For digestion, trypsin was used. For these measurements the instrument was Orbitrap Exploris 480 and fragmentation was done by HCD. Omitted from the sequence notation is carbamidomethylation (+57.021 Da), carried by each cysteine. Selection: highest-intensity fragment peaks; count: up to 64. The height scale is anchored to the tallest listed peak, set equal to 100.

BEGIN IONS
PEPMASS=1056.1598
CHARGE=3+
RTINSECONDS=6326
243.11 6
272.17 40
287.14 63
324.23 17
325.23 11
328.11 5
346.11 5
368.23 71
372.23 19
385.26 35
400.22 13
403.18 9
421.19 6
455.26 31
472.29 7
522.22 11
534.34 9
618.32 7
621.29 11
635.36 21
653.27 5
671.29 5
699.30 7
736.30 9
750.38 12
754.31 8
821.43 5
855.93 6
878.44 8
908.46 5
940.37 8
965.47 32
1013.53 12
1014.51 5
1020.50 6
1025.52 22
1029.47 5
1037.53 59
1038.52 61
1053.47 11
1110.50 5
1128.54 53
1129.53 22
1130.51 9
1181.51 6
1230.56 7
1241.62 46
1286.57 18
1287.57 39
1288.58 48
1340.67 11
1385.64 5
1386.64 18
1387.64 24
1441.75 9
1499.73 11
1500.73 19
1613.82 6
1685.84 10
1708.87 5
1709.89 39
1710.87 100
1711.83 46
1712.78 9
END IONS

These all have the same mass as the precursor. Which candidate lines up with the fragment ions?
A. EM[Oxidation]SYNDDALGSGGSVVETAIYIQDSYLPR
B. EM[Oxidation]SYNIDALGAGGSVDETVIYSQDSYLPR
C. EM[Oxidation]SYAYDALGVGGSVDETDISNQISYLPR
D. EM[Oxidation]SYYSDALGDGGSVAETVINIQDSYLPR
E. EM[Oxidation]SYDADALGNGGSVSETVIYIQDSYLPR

B: EM[Oxidation]SYNIDALGAGGSVDETVIYSQDSYLPR. How many b and y ions does each candidate match? 5 for A, 13 for B, 4 for C, 5 for D and 5 for E.

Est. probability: 0.99
Ions assigned:
mz,ion
272.17,y2+
385.26,y3+
635.36,y5+
750.38,y6+
878.44,y7+
965.47,y8+
1128.54,y9+
1241.62,y10+
1441.75,y12+
754.31,b6+
940.37,b8+
1053.47,b9+
1181.51,b11+
368.23,y3-NH3+
618.32,y5-NH3+
1020.50,y19-NH3++
346.11,b3-H2O+
736.30,b6-H2O+
243.11,internal GAGG